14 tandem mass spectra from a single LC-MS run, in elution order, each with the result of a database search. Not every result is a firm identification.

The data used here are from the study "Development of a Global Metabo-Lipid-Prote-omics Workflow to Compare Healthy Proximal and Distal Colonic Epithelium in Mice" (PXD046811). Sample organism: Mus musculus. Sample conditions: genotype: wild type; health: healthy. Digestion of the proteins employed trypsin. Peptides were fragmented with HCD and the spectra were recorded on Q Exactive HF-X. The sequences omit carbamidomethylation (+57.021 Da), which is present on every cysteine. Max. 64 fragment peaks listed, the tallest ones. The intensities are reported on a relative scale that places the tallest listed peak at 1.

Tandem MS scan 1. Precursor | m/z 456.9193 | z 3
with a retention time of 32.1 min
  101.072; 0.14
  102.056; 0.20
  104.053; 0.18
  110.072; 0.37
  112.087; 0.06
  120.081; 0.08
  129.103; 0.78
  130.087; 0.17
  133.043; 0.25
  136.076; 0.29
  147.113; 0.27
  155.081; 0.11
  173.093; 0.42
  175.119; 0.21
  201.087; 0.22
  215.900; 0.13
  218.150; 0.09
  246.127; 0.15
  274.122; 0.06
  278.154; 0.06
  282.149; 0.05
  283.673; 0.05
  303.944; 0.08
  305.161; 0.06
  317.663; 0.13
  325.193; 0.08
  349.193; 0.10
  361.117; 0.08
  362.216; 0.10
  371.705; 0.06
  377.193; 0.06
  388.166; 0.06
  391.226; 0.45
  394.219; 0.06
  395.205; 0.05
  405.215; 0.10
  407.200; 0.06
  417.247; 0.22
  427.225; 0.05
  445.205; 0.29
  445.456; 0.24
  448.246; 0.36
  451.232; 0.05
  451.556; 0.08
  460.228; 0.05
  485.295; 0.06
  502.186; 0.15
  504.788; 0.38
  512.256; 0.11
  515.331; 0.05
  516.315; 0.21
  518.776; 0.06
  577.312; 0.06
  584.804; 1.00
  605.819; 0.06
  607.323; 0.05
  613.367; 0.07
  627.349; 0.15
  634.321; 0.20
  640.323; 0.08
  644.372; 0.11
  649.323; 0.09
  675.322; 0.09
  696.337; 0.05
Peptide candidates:
#1 KHQISMQVAQAK (prob. 99%)
Peak assignments: y1 (147.11), y2 (218.15), y4 (417.25), y5 (516.32), y6 (644.37), b3 (394.22), b7(2+) (427.23), y1-18 (129.10), y1-17 (130.09), y6-17 (627.35), b3-17 (377.19), b5-17 (577.31), immonium Q (101.07), immonium M (104.05), immonium H (110.07)

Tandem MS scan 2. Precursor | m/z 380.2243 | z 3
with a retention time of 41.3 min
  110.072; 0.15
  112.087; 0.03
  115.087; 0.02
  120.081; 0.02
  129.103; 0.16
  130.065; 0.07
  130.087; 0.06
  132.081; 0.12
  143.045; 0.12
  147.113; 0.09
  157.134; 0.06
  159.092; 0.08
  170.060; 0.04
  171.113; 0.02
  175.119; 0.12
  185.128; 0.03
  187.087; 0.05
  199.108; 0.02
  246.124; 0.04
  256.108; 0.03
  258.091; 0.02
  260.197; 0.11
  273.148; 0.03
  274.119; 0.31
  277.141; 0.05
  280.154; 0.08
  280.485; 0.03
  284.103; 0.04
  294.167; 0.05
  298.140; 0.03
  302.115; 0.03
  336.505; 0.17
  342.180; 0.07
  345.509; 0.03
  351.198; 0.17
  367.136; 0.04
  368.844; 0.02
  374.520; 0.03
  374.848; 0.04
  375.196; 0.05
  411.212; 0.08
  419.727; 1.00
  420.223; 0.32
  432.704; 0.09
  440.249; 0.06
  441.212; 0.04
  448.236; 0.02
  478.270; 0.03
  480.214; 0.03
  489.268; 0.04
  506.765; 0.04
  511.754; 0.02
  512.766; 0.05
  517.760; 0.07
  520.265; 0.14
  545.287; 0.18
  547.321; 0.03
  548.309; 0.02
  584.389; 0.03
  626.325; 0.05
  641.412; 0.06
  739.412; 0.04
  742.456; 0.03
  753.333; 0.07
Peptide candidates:
#1 LADPTGPALKR (prob. 90%)
Peak assignments: y1 (175.12), y5 (584.39), y6 (641.41), y7 (742.46), b2 (185.13), a2 (157.13), immonium R-17 (112.09)

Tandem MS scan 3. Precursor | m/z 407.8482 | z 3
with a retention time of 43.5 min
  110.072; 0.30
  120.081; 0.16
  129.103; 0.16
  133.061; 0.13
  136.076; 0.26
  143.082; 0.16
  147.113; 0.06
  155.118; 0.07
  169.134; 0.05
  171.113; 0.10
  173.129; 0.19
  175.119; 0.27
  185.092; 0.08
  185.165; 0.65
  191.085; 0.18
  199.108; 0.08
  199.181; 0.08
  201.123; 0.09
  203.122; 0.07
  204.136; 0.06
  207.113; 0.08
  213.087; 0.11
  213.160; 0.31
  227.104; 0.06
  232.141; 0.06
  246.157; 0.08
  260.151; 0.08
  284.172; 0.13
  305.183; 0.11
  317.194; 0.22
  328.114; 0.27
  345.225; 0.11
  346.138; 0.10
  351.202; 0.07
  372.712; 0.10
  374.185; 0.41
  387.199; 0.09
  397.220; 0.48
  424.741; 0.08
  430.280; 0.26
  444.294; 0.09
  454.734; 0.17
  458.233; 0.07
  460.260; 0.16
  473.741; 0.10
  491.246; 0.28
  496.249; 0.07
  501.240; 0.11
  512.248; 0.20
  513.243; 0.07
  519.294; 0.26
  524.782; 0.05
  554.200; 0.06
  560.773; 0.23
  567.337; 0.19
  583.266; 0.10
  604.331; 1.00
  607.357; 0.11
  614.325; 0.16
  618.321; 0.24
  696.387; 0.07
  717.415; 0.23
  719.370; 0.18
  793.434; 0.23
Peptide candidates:
#1 DCSDHYVLGR (prob. 90%)
Peak assignments: y1 (175.12), y2 (232.14), y3 (345.23), y4 (444.29), y5 (607.36), y6(2+) (372.71), y8(2+) (473.74), immonium H (110.07), immonium Y (136.08)
Probably mixed in: VPDDPEHLAAR (3+, m/z 407.21): y2 (246.16), y3 (317.19), y4 (430.28), y5 (567.34), y7 (793.43)

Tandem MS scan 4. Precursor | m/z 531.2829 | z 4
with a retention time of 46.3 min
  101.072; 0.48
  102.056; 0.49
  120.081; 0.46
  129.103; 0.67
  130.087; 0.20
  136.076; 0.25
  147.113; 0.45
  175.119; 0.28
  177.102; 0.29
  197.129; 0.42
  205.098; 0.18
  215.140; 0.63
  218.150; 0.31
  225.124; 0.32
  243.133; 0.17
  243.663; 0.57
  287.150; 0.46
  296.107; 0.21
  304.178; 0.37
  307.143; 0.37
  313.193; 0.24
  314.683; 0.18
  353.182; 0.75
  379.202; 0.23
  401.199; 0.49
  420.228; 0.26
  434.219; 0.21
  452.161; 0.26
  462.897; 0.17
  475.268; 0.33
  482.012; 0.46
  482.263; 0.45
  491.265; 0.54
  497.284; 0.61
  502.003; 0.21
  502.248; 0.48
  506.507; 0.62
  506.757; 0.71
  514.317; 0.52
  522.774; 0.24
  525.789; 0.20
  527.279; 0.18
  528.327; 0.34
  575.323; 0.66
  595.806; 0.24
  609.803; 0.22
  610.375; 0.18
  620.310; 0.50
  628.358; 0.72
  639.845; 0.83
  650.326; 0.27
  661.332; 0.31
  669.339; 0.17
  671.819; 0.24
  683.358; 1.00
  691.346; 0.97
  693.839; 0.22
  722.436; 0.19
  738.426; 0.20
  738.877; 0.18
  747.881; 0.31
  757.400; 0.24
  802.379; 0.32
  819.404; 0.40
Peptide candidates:
#1 FRPLNESEVNRGDKYVAK (prob. 99%)
Peak assignments: y1 (147.11), y2 (218.15), y9(2+) (525.79), y10(2+) (575.32), y11(2+) (639.85), y12(2+) (683.36), y13(2+) (747.88), b2 (304.18), b4 (514.32), b5 (628.36), b5(2+) (314.68), b6 (757.40), b6(2+) (379.20), y1-18 (129.10), y1-17 (130.09), y13-18(2+) (738.88), b2-17 (287.15), b4-17 (497.28), immonium E (102.06), immonium F (120.08), immonium Y (136.08)

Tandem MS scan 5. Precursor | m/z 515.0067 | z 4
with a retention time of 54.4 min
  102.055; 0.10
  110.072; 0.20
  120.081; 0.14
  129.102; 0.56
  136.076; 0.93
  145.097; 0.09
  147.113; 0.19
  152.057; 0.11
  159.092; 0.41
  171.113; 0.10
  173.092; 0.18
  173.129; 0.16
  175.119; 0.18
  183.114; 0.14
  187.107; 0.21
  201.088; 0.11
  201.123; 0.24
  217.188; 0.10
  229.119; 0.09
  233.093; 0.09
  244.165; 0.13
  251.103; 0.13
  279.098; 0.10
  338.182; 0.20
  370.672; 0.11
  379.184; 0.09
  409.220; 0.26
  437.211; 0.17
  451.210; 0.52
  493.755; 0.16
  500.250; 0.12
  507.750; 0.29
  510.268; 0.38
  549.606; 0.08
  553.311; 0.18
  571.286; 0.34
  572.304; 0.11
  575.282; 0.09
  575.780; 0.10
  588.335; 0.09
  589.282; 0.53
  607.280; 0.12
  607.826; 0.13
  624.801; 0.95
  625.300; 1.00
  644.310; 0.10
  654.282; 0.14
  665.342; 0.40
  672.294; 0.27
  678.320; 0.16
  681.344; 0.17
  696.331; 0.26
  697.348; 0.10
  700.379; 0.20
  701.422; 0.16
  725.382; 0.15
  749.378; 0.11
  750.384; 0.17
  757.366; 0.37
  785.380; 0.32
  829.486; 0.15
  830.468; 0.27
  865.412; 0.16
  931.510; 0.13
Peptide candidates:
#1 RHEM[Oxidation]PPHIYAIADTAYR (prob. 99%)
Peak assignments: y1 (175.12), y2 (338.18), y3 (409.22), y4 (510.27), y5 (625.30), y6 (696.33), b7(2+) (451.21), b8(2+) (507.75), b9(2+) (589.28), b10(2+) (624.80), b11(2+) (681.34), y5-18 (607.28), y6-18 (678.32), internal TA-28 (145.10), internal TA (173.09), immonium E (102.06), immonium H (110.07), immonium Y (136.08)
Probably mixed in: VTELEAQLK (2+, m/z 515.79): y1 (147.11), b2 (201.12), y5 (588.34), y6 (701.42), y7 (830.47), y8 (931.51)

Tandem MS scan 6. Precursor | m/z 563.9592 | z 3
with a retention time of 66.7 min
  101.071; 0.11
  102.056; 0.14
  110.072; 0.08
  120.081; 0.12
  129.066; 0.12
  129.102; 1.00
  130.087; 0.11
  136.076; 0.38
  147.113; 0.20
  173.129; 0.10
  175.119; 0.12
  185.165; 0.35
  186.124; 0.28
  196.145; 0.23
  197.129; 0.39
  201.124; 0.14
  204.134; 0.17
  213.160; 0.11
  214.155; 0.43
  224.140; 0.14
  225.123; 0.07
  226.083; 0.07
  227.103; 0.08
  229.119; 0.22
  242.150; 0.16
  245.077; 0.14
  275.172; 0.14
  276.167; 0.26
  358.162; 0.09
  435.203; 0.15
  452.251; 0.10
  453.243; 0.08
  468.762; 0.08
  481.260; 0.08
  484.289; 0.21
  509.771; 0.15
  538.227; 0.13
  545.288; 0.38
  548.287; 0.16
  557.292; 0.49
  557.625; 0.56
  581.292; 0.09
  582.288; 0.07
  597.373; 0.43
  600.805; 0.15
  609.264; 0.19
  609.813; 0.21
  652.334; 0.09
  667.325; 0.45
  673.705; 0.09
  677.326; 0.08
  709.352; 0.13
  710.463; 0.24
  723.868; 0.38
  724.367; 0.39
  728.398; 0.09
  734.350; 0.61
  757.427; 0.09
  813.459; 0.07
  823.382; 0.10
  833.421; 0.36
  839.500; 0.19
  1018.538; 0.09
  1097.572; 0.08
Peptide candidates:
#1 IRVDILENQAM[Oxidation]DTR (prob. 90%)
Peak assignments: y1 (175.12), y2 (276.17), y4 (538.23), y5 (609.26), b4 (484.29), b5 (597.37), b6 (710.46), b7 (839.50), b8-17(2+) (468.76), immonium Q (101.07), immonium E (102.06)
Probably mixed in: QILDEAGKVGELCAGK (3+, m/z 563.30): y1 (147.11), y2 (204.13), b2 (242.15), y3 (275.17), y4 (435.20), y5 (548.29), y6 (677.33), y7 (734.35), y8 (833.42), y10 (1018.54)

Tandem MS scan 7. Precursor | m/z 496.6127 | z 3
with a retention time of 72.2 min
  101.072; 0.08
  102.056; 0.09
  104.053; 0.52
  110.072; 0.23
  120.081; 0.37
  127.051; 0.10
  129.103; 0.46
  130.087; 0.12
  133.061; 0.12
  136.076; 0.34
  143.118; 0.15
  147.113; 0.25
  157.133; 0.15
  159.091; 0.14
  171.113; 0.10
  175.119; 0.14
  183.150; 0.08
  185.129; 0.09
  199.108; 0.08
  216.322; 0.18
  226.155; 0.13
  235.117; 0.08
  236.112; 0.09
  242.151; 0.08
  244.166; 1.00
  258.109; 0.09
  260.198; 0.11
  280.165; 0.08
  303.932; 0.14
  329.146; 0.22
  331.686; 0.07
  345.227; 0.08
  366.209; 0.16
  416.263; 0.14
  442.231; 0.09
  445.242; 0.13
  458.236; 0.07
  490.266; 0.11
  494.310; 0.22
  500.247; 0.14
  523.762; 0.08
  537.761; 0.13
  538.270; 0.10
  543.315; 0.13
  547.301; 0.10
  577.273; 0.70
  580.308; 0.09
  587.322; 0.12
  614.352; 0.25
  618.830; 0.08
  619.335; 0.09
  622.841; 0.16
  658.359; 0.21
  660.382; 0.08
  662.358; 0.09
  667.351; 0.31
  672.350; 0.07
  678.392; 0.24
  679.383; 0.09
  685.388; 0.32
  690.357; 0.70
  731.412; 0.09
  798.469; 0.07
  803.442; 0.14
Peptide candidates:
#1 TVSRVAAPSLPDFK (prob. 90%)
Peak assignments: y1 (147.11), y5 (619.34), b5 (543.32), b6 (614.35), b7 (685.39), y1-17 (130.09), immonium F (120.08)

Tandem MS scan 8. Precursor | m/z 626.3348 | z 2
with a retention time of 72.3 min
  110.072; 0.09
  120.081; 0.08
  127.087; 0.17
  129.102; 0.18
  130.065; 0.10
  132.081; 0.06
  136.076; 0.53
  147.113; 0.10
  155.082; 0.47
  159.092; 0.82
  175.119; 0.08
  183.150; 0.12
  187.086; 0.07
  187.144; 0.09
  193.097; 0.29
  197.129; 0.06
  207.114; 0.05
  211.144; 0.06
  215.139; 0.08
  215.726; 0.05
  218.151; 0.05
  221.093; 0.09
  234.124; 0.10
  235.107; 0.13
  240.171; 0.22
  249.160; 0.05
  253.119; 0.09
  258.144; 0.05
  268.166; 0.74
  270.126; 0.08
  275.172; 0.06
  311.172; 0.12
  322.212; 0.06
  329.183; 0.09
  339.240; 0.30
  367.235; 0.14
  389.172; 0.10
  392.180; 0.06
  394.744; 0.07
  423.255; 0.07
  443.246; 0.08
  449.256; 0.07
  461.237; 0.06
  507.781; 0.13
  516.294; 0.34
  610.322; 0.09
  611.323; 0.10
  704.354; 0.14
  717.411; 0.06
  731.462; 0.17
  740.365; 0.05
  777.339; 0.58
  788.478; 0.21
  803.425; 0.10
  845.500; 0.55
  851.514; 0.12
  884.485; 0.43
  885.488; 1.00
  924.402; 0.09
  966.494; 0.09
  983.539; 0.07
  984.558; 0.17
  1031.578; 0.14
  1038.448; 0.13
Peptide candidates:
#1 GYWGGPAFLRK (prob. 99%)
Peak assignments: y1 (147.11), y6 (731.46), y7 (788.48), y7(2+) (394.74), y8 (845.50), y8(2+) (423.26), y9 (1031.58), y9(2+) (516.29), b2 (221.09), y1-18 (129.10), y9-17(2+) (507.78), a2 (193.10), immonium F (120.08), immonium Y (136.08), immonium W (159.09)
Probably mixed in: GPIVPLNVADQK (2+, m/z 625.86): b2 (155.08), b3 (268.17), y2 (275.17), b4 (367.24), y4 (461.24), y8 (884.49)

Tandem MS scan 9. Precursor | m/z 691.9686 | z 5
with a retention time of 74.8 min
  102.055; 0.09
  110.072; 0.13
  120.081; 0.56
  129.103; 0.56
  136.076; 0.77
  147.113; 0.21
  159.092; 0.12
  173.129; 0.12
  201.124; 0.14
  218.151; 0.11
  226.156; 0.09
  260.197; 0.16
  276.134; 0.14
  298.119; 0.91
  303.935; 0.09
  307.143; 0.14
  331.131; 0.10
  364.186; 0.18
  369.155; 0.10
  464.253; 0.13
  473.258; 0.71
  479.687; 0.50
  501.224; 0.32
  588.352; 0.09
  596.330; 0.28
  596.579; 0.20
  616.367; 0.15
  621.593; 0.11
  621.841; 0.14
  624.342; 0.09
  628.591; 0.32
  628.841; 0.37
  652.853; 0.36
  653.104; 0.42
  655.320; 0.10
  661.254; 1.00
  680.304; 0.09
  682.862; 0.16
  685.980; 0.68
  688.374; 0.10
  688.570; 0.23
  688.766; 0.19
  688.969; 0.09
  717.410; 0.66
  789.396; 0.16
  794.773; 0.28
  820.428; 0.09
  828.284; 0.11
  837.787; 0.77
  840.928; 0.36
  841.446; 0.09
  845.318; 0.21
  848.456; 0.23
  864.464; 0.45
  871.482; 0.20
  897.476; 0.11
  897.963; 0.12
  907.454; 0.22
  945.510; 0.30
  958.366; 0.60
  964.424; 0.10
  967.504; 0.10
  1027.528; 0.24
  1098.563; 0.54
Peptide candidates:
#1 FQEHIIQAPKPVEAIKRPSPDEPMTNLELK (prob. 90%)
Peak assignments: y1 (147.11), y2 (260.20), y5 (616.37), y6 (717.41), y7 (848.46), y8 (945.51), y8(2+) (473.26), b2 (276.13), b5 (655.32), b8 (967.50), b21(3+) (794.77), b22(3+) (837.79), y1-18 (129.10), y8-18(2+) (464.25), precursor-18(5+) (688.37), precursor-17(5+) (688.57), immonium E (102.06), immonium H (110.07), immonium F (120.08), precursor-17(5+) iso1 (688.77), precursor-17(5+) iso2 (688.97)

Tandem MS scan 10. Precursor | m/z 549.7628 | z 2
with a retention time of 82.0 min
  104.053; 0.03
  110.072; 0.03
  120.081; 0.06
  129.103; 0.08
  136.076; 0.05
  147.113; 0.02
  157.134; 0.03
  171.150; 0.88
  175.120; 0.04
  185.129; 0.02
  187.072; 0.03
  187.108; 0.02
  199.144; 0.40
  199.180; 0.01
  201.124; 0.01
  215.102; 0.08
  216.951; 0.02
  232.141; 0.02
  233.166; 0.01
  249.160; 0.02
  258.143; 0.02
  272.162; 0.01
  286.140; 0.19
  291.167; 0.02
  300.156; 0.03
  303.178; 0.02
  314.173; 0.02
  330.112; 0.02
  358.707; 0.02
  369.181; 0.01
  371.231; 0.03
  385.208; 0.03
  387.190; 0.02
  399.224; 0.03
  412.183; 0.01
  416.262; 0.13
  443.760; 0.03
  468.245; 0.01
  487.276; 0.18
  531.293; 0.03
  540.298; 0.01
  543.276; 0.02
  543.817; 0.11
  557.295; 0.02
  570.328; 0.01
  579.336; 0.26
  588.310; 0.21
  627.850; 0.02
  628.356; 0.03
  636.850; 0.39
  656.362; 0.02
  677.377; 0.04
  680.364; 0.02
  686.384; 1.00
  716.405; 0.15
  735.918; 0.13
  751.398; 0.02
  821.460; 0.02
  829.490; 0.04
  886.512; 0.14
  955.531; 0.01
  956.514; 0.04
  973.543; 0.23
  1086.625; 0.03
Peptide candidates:
#1 ESMAEFLSGK (prob. 90%)
Peak assignments: y1 (147.11), y3 (291.17), y6 (680.36), y7 (751.40), y1-18 (129.10), y2-17 (187.11), b3-18 (330.11), immonium M (104.05), immonium F (120.08)

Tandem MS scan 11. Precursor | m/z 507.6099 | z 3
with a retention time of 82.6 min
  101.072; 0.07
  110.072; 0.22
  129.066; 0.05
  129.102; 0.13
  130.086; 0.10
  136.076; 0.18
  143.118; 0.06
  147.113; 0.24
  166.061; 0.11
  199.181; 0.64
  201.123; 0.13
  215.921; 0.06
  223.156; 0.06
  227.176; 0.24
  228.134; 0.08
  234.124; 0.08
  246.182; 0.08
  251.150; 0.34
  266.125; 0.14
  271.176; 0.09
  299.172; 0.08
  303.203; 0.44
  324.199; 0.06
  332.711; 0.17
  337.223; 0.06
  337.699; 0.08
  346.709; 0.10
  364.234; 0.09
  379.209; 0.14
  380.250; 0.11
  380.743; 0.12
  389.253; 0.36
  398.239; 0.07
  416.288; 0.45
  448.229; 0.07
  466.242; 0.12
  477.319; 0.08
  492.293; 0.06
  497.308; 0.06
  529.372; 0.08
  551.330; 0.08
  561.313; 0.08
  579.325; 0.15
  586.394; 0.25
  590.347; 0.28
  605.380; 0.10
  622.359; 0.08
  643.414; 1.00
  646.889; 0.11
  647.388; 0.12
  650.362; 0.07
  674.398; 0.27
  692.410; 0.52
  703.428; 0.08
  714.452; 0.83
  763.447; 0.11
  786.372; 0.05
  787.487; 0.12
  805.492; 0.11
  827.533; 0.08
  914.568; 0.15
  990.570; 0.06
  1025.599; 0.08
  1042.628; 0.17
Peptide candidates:
#1 LHSLLGDYYQAIK (prob. 90%)
Peak assignments: y1 (147.11), y5 (622.36), b2 (251.15), y1-18 (129.10), y1-17 (130.09), a2 (223.16), immonium Q (101.07), immonium H (110.07), immonium Y (136.08)
Probably mixed in: LLIHQSLAGGIIGVK (3+, m/z 506.98): b2 (227.18), y2 (246.18), y3 (303.20), y4 (416.29), b4 (477.32), y5 (529.37), y6 (586.39), b5 (605.38), y7 (643.41), b6 (692.41), y8 (714.45), b7 (805.49), y9 (827.53), y10 (914.57), b10 (990.57), y11 (1042.63)

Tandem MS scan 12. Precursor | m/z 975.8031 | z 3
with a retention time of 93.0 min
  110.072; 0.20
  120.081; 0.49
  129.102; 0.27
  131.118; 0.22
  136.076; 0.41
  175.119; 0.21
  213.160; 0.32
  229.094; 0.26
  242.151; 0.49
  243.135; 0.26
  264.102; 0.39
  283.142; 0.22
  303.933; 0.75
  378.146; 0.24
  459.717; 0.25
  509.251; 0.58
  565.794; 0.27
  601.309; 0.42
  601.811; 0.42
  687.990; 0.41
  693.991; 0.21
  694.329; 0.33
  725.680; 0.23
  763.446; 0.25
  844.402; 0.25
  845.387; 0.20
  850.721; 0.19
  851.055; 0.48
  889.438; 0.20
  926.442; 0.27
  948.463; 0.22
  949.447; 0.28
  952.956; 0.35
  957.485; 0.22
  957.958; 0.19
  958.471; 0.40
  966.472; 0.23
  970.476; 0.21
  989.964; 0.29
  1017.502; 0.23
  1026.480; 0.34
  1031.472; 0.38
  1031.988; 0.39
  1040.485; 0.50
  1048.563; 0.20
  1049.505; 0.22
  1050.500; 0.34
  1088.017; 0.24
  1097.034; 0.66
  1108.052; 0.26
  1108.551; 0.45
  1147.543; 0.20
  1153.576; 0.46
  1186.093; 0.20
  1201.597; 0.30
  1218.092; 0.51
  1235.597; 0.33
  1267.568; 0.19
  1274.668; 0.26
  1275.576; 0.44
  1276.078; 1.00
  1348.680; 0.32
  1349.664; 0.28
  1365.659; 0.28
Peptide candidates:
#1 VAHAKEENLSMHQM[Oxidation]LDQTLLELNNM (prob. 50%)
#2 VAHAKEENLSM[Oxidation]HQMLDQTLLELNNM (prob. 40%)
These differ only in where the modification sits.
Peak assignments for the leading candidate: y2 (264.10), y3 (378.15), b17(2+) (989.96), b18(2+) (1040.49), b19(2+) (1097.03), b20(2+) (1153.58), b21(2+) (1218.09), b19-18(2+) (1088.02), immonium H (110.07)

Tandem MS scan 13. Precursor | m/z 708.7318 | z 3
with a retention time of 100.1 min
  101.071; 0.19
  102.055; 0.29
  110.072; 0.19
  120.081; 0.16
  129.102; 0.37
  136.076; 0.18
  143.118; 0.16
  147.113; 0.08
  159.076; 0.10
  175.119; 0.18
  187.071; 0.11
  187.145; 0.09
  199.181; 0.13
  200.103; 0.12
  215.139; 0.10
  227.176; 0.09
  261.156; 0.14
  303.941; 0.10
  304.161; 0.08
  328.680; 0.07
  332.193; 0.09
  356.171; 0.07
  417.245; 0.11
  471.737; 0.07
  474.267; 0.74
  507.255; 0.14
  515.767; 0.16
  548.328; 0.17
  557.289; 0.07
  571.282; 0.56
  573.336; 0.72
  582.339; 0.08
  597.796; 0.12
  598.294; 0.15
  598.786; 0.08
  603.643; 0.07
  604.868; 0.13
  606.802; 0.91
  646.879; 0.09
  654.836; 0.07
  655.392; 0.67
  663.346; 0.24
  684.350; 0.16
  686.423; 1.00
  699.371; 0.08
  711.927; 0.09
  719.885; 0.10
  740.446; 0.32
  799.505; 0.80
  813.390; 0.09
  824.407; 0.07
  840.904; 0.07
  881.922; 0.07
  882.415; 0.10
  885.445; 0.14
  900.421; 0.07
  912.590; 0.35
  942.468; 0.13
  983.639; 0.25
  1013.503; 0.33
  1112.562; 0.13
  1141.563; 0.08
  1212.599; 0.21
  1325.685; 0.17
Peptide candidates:
#1 ASEELRQAGAQALILVGLER (prob. 99%)
Peak assignments: y1 (175.12), y2 (304.16), y3 (417.25), y4 (474.27), y5 (573.34), y6 (686.42), y7 (799.51), y8 (912.59), b2 (159.08), b8 (885.45), b9 (942.47), b9(2+) (471.74), b10 (1013.50), b10(2+) (507.26), b11 (1141.56), b11(2+) (571.28), b12 (1212.60), b12(2+) (606.80), b13 (1325.69), b13(2+) (663.35), b14(2+) (719.89), b12-18(2+) (597.80), b12-17(2+) (598.29), b13-17(2+) (654.84), internal LI-28 (199.18), internal QA (200.10), internal LI (227.18), immonium Q (101.07), immonium E (102.06)

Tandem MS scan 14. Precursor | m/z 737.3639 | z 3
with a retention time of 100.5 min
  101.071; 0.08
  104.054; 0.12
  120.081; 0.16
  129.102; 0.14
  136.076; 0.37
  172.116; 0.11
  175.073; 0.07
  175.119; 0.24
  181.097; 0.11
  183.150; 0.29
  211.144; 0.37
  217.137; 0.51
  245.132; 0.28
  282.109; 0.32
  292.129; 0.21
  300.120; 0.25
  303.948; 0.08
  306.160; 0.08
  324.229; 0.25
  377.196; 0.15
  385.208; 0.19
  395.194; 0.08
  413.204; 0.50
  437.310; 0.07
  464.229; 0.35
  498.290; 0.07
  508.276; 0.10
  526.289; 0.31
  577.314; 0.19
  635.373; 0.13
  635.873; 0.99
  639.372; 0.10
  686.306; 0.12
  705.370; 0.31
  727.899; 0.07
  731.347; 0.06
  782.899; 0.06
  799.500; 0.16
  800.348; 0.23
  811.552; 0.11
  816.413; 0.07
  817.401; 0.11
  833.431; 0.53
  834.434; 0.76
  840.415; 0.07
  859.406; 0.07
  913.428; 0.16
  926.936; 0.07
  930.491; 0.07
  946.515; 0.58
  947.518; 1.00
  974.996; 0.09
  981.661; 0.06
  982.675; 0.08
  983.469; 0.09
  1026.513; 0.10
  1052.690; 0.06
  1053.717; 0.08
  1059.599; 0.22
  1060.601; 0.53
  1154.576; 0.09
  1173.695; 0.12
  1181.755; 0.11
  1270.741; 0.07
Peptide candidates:
#1 MLLGYSVEYQLLNGGEMHR (prob. 90%)
Peak assignments: y1 (175.12), y6 (686.31), y7 (800.35), y8 (913.43), y9 (1026.51), y10 (1154.58), y16(2+) (926.94), b2 (245.13), a2 (217.14), immonium Q (101.07), immonium M (104.05), immonium Y (136.08)
Probably mixed in: DSPLLLQQISAMR (2+, m/z 736.40): b3 (300.12), y2 (306.16), y3 (377.20), b4 (413.20), y4 (464.23), b5 (526.29), y5 (577.31), b6 (639.37), y6 (705.37), y7 (833.43), y8 (946.52), y9 (1059.60)